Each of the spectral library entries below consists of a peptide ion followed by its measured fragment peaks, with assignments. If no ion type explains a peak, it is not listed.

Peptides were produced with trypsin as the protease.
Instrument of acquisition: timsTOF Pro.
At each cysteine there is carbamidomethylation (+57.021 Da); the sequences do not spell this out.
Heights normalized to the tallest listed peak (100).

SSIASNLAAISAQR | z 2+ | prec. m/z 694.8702
374.22/10 <y3>
461.25/9 <y4>
574.32/7 <y5>
607.85/10 <y12++>
642.86/7 <y13-NH3++>
645.36/51 <y6>
655.34/17 <b7-H2O>
673.34/32 <b7>
685.86/9 <p-H2O++>
716.40/100 <y7>
797.42/18 <b9-H2O>
829.49/23 <y8>
1012.55/9 <y10-H2O>
1013.53/24 <y10-NH3>
1030.56/55 <y10>
1101.60/61 <y11>
Match confidence: almost certain